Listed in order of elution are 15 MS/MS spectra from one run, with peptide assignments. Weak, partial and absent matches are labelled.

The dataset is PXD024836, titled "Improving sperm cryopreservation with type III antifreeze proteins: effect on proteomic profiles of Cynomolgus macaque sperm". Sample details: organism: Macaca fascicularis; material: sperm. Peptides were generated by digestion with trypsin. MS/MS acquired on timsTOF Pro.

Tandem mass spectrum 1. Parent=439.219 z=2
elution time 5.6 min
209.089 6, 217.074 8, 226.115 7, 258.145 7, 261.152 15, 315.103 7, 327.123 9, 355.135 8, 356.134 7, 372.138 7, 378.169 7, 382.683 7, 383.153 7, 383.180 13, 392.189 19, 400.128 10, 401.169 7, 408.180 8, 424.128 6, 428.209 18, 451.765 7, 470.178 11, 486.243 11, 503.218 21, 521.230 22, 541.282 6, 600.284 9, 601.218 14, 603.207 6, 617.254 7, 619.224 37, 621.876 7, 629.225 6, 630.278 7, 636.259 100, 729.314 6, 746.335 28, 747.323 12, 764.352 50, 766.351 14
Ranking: {"LKDEMNK": "99%"}
Modified residues: none
Matched peaks:
261.152: y2
392.189: y3
521.230: y4
636.259: y5
764.352: y6
382.683: y6++
486.243: b4
503.218: y4-H2O
619.224: y5-NH3
746.335: y6-H2O
747.323: y6-NH3

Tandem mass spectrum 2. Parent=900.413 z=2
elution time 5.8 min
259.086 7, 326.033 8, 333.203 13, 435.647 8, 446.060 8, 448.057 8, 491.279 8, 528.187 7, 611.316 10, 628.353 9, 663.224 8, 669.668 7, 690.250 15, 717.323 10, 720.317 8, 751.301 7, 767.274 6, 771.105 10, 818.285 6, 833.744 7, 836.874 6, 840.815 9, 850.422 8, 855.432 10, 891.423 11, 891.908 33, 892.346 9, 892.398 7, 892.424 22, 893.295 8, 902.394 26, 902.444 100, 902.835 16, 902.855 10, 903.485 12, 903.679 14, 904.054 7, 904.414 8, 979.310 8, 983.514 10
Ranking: {"EESSQEQKPEHASSVK": "60%"}
Matched peaks:
491.279: y5
628.353: y6
690.250: b6
611.316: y6-NH3
891.423: parent-H2O++
891.908: parent-NH3++

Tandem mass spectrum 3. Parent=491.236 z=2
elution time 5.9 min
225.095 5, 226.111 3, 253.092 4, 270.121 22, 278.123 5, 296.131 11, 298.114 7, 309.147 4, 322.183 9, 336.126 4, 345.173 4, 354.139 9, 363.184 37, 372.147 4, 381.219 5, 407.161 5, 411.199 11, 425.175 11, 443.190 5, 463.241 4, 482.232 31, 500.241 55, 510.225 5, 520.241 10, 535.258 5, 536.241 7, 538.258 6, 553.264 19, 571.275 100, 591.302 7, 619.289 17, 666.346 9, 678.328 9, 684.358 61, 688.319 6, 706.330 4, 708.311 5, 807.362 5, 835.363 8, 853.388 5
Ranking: {"(-18.01)-EWIAHSEK": "75%"}
Matched peaks:
363.184: y3
500.241: y4
571.275: y5
684.358: y6
298.114: b2
411.199: b3
482.232: b4
619.289: b5
706.330: b6
835.363: b7
345.173: y3-H2O
553.264: y5-H2O
666.346: y6-H2O
688.319: b6-H2O
270.121: a2
678.328: a6
807.362: a7
225.095: HS internal
278.123: AHS-H2O internal
296.131: AHS internal
322.183: IAH internal
336.126: HSE-H2O internal
354.139: HSE internal
425.175: AHSE internal

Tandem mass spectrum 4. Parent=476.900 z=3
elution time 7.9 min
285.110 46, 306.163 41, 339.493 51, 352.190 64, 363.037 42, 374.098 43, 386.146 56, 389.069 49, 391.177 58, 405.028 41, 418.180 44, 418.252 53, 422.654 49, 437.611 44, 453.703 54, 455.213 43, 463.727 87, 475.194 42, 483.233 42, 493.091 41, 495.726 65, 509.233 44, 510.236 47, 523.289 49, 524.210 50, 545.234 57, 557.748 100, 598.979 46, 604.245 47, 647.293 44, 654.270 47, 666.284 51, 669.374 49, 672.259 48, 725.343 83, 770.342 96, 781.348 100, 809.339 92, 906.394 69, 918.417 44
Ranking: no peptide assigned

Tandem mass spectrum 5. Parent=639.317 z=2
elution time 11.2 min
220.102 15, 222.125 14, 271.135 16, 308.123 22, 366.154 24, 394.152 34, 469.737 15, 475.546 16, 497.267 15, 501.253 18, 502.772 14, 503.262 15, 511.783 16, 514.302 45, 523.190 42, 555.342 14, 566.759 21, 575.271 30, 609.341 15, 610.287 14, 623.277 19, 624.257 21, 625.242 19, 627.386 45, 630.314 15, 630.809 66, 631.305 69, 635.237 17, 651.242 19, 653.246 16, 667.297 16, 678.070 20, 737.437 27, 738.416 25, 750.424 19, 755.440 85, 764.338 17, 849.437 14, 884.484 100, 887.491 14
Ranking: {"C(+39.99)IHEQLNRPK": "40%"}
Matched peaks:
514.302: y4
627.386: y5
755.440: y6
884.484: y7
394.152: b3
523.190: b4
651.242: b5
764.338: b6
738.416: y6-NH3
366.154: a3
630.314: parent-H2O++
630.809: parent-NH3++
631.305: parent-NH3++ iso1

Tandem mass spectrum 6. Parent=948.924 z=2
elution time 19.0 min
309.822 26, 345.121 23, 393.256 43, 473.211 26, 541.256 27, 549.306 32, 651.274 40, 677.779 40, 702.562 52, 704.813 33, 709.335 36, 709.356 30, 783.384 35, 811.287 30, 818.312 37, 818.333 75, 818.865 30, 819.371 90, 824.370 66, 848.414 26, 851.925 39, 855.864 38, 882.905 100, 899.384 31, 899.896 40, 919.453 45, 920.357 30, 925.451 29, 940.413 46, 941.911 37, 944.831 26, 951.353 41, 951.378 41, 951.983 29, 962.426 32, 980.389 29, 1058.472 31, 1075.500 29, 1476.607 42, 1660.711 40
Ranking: {"VHAIQC(+57.02)DVRDPDMVQN": "85%"}
Modified residues: carbamidomethylation on C6
Matched peaks:
818.333: y7
1476.607: y12
1660.711: y14
899.384: y15++
549.306: b5
709.335: b6
824.370: b7
818.865: b14++
882.905: b15++
473.211: y4-H2O
940.413: parent-NH3++

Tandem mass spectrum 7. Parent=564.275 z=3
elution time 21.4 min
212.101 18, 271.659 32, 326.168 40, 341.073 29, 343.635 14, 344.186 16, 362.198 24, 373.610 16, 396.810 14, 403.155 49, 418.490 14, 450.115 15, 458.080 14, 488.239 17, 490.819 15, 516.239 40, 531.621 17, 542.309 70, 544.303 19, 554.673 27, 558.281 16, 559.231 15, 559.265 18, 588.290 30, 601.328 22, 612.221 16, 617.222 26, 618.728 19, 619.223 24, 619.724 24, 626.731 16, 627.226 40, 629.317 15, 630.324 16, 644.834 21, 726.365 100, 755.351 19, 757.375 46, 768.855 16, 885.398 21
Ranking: {"QE(-18.01)YLLQYNDPNRR": "90%"}
Modified residues: dehydration on E2
Matched peaks:
542.309: y4
271.659: y4++
588.290: y9++
644.834: y10++
726.365: y11++
403.155: b3
516.239: b4
629.317: b5
757.375: b6
212.101: a2
601.328: a5
558.281: parent-H2O+++

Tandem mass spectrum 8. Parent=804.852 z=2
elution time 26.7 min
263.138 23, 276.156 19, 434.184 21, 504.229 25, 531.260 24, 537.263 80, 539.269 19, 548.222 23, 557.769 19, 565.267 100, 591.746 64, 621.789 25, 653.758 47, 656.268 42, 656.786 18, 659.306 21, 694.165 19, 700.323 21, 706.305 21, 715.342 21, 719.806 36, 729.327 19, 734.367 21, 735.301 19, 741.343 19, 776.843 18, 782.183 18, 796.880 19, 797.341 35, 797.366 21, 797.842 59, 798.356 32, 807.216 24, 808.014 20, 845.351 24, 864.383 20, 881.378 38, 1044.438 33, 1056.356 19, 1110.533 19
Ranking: {"GLQEHYSNLC(+57.02)MEK": "30%", "GIQEHYSNLC(+57.02)MEK": "30%"}
Matched peaks under the best match:
276.156: y2
881.378: y7
1044.438: y8
719.806: y11++
565.267: b5
797.341: b7-H2O

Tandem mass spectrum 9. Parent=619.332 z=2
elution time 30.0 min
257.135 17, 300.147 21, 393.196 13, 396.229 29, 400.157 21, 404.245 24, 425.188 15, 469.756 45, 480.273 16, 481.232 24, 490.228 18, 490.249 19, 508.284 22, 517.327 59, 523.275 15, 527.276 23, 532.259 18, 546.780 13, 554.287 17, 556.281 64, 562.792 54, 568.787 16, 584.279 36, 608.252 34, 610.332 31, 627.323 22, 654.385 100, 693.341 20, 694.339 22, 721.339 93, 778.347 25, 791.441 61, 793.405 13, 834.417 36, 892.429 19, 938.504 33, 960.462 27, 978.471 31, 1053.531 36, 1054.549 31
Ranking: {"LADFHHIGSIK": "99%"}
Modified residues: none
Matched peaks:
404.245: y4
517.327: y5
654.385: y6
791.441: y7
396.229: y7++
938.504: y8
469.756: y8++
1053.531: y9
527.276: y9++
562.792: y10++
300.147: b3
584.279: b5
721.339: b6
834.417: b7
978.471: b9
554.287: y10-NH3++
960.462: b9-H2O
556.281: a5
693.341: a6
610.332: parent-H2O++
400.157: DFH internal

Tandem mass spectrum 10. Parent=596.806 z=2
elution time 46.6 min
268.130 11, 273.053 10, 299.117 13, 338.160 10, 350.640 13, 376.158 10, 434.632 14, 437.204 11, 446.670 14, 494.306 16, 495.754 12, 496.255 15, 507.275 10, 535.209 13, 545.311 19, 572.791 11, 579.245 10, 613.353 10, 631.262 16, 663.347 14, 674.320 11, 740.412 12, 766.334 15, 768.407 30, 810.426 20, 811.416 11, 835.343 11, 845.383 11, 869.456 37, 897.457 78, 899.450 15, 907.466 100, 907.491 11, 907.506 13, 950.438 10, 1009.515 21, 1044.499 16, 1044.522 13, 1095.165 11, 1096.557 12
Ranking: {"PSTPFNNLFR": "75%"}
Matched peaks:
663.347: y5
810.426: y6
907.466: y7
495.754: y8-H2O++
496.255: y8-NH3++
268.130: b3-H2O
376.158: FNN internal

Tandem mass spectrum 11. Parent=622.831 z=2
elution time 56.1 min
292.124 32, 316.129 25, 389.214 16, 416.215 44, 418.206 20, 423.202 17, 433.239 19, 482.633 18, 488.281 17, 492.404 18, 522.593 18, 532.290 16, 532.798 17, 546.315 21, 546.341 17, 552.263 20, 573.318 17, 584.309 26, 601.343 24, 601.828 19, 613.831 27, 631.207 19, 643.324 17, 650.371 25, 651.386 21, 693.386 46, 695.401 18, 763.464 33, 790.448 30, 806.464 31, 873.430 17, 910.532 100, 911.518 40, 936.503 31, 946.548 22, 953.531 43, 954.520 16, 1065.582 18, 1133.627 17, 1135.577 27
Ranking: {"YQFLFLK(+43.01)DK": "85%"}
Modified residues: carbamylation on K7
Matched peaks:
433.239: y3
546.315: y4
693.386: y5
806.464: y6
953.531: y7
292.124: b2
936.503: y7-NH3
532.290: y8-H2O++
389.214: QFL internal

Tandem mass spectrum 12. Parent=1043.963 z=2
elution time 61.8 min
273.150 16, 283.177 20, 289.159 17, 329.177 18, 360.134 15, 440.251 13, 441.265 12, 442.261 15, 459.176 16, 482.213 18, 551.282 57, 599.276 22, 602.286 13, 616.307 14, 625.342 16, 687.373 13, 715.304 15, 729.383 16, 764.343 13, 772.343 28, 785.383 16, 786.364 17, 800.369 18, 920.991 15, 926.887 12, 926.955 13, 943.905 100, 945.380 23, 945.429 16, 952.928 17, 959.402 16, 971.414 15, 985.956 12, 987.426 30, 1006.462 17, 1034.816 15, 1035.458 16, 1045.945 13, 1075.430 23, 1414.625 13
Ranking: {"ISPDGEC(+57.02)SIDDLSFYVNR": "70%"}
Matched peaks:
289.159: y2
551.282: y4
785.383: y6
943.905: y16++
987.426: y17++
599.276: b6
959.402: b9
800.369: y13-H2O++
1035.458: parent-NH3++

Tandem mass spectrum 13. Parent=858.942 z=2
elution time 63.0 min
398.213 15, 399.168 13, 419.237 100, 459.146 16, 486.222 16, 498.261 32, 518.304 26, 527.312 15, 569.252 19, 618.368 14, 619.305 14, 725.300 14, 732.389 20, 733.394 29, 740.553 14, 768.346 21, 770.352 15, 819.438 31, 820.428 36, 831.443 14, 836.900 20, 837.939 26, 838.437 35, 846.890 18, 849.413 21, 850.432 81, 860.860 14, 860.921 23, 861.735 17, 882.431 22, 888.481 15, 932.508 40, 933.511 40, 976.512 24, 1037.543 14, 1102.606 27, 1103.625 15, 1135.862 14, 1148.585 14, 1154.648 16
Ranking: {"K(+43.01)AQDEGLLSDVVPFR": "40%"}
Matched peaks:
419.237: y3
518.304: y4
732.389: y6
819.438: y7
932.508: y8
1102.606: y10
486.222: b4
768.346: b7-NH3
850.432: parent-NH3++
933.511: y8 iso1

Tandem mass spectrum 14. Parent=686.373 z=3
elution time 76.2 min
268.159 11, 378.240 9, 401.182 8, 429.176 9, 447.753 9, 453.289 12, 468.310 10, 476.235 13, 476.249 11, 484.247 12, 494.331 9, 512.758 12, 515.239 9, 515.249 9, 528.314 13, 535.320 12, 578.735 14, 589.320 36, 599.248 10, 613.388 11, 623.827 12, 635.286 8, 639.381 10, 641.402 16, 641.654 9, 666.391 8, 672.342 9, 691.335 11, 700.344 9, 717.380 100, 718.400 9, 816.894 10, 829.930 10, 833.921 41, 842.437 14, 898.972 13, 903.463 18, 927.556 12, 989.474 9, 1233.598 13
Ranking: {"IFLPAVLATNNWGALNQSK": "90%"}
Modified residues: none
Matched peaks:
476.249: y4
589.320: y5
717.380: y7
903.463: y8
842.437: y16++
898.972: y17++
641.402: b6
700.344: y13-NH3++
833.921: y16-NH3++
453.289: b4-H2O

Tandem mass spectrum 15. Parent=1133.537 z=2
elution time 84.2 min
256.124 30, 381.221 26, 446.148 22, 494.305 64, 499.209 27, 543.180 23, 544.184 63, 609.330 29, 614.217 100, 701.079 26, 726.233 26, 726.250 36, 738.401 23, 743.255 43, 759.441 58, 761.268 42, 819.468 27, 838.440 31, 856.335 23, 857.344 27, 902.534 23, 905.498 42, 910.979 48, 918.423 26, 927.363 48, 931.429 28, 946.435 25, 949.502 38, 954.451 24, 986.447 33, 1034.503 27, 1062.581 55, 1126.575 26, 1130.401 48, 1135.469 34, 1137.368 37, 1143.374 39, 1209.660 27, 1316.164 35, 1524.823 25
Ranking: {"C(+57.02)TSN(-17.03)PAEIAMFLEPLDLPHK": "40%"}
Matched peaks:
381.221: y3
494.305: y4
609.330: y5
819.468: y7
910.979: y16++
543.180: b5
614.217: b6
743.255: b7
856.335: b8
927.363: b9
726.233: b7-NH3